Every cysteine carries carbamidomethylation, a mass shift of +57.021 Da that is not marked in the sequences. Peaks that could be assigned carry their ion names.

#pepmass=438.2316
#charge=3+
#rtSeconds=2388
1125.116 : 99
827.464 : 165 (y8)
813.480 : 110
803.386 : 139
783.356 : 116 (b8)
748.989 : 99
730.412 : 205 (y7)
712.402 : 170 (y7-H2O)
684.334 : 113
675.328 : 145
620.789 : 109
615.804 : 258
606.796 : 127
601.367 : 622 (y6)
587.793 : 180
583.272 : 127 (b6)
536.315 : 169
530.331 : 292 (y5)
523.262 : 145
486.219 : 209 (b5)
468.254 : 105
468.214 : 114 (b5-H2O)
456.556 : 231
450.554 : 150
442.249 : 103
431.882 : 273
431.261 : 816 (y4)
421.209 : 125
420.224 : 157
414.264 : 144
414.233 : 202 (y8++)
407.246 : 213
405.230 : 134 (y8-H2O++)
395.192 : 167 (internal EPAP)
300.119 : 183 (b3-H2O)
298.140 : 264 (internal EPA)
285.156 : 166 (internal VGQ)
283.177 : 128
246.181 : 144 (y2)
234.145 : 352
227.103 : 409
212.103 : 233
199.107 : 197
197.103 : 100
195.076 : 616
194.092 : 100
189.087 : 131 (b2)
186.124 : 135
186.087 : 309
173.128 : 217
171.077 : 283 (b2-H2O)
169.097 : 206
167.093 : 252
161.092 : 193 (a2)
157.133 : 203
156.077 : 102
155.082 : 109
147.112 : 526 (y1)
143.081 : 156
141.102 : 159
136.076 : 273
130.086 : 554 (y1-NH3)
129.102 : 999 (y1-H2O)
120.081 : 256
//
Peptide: STEPAPEAVGQVK (very strong, 99%)
Modified residues: none; Calculated mass: 1311.6670 Da; Matched intensity: 47%; Protein match: Cyclin-dependent kinase 12 (LOC113492083, A0A7E5VA88); Observed mass: 1311.673 Da; Order not fixed by the main ion series: S1-T2, E3-A5, G10-Q11

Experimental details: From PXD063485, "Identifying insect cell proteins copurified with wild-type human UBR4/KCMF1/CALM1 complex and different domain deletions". This sample is of Trichoplusia ni origin. Recorded for this sample: strain: High Five cells; material: purified recombinant human UBR4/KCMF1/CALM1 complex with copurified insect proteins; extract: HisTrap affinity and size-exclusion purification. The proteins underwent trypsin digestion. Instrument: Orbitrap Exploris 480, HCD.